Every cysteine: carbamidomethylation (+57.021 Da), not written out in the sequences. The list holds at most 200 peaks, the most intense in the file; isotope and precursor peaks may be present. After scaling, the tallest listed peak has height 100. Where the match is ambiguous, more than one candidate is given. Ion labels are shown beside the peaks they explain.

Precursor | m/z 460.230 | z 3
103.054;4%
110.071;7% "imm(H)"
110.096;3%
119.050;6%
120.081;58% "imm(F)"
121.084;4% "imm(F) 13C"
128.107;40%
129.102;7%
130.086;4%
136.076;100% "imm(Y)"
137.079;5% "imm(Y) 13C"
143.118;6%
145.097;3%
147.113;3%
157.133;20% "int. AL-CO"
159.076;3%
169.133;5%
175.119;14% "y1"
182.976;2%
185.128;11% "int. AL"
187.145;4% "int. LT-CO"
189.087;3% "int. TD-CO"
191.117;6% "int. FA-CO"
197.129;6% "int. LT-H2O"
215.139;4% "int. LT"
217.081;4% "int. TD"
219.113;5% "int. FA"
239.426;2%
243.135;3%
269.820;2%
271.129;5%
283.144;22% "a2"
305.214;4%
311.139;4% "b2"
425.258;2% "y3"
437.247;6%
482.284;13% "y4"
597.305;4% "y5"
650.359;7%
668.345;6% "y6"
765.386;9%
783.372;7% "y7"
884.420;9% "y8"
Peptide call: YFALTDADGHLR
Conf.: 99%
Mods: none
Calculated monoisotopic mass: 1377.6677 Da
Intensity explained: 72%
Backbone bonds with an ion: 8 of 11
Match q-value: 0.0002
Protein: Glycine--tRNA ligase beta subunit (glyS, Q0KEA0)
Protein's organism: Cupriavidus necator

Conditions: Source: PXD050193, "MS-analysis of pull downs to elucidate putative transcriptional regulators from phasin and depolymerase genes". The sample material stems from Cupriavidus necator H16. The digest was prepared with trypsin. Instrument | Q Exactive HF. Charge deconvolution was applied to those fragments whose charge was readable.